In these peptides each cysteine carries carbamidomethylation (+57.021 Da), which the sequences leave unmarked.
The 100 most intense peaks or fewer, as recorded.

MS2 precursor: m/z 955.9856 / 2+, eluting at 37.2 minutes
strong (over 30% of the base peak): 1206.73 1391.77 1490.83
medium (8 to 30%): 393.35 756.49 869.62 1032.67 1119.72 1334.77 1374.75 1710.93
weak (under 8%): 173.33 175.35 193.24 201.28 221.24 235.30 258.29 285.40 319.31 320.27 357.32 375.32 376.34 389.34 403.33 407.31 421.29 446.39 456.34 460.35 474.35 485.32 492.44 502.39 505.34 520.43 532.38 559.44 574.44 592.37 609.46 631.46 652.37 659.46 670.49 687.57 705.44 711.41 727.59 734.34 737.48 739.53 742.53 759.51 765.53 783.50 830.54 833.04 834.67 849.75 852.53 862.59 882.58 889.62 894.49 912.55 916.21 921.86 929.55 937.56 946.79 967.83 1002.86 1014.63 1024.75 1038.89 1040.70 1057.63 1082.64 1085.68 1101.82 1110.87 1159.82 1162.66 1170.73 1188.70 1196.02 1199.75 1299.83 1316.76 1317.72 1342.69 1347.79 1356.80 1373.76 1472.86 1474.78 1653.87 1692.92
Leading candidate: SIGYVGQSSYLFYGTIR
Estimated confidence: 99%
Could also be: none
PTMs: none | Chemical formula: C89H131N21O26 | Theoretical neutral mass: 1909.9574 Da | Matched intensity: 79% | Backbone bonds with an ion: 13 of 16 | Order not shown by the fragments: S1-I2, T15-R17
Matched peaks:
a2: 173.33
b2: 201.28
b3: 258.29
y3: 389.34
a4: 393.35
b4-H2O: 403.33
b4: 421.29
y4: 446.39
a5: 492.44
b5-H2O: 502.39
b5: 520.43
y5: 609.46
y6: 756.49
y7: 869.62
y8: 1032.67
y9: 1119.72
y10-H2O: 1188.70
y10: 1206.73
y11-NH3: 1317.72
y11: 1334.77
y12-H2O: 1373.76
y12-NH3: 1374.75
y12: 1391.77
y13-H2O: 1472.86
y13: 1490.83
y14: 1653.87
y15: 1710.93

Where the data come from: Recorded for this sample: run type: fraction series; organism: Candidatus Nanohaloarchaeum antarcticus with Halorubrum lacusprofundi (enrichment co-culture); material: cells (whole cell protein extract); extract: SDS-PAGE gel slice, in-gel trypsin digest; fraction: gel slice 52-95 kDa. Cleavage enzyme: trypsin. Acquired on Orbitrap Fusion Lumos. Fragment tolerance: 0.5 m/z.